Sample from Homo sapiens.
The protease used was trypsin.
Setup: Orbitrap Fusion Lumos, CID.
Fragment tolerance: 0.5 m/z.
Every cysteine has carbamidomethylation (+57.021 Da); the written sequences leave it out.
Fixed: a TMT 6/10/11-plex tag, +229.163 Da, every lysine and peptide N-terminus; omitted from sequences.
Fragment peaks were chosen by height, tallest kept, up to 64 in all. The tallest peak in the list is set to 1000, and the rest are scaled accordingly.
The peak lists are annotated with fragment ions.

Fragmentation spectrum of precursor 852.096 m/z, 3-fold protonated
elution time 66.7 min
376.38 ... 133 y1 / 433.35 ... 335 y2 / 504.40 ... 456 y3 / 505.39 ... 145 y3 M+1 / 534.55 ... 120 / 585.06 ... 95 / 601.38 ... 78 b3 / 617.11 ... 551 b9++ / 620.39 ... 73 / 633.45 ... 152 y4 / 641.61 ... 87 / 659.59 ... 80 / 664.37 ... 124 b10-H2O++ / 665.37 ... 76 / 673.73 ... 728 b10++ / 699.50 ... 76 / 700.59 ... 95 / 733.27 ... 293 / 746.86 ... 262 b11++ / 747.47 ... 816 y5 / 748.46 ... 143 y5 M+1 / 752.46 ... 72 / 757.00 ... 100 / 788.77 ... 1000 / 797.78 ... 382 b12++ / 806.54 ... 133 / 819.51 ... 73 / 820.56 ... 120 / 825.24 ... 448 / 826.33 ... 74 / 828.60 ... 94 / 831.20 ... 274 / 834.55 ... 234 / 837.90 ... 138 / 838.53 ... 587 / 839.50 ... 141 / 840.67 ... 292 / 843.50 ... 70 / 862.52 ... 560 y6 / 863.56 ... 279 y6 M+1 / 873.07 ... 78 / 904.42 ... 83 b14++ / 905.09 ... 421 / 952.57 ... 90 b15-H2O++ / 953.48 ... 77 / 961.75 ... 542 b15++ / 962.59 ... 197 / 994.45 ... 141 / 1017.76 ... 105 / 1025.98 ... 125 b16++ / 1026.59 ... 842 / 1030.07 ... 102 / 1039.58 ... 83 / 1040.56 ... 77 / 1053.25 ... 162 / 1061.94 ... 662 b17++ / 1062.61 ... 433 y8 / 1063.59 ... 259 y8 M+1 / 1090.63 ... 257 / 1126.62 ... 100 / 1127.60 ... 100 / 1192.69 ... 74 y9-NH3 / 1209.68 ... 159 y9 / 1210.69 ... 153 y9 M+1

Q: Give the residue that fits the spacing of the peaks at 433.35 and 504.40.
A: They sit 71.05 apart, and that matches alanine (A) (residue mass 71.04).

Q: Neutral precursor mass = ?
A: Computed: 2553.266 Da. Method: (m/z − 1.00728) × 3.

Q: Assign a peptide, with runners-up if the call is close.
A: M[+15.9949]HSPQTSAM[+15.9949]LFTVDNEAGK, 99%

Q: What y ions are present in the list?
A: y1, y2, y3, y4, y5, y6, y8 and y9.

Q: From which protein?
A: Alanine--tRNA ligase, cytoplasmic (AARS1, P49588), residues 880 to 898.

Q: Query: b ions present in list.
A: b3, b9, b10, b11, b12, b14, b15, b16 and b17.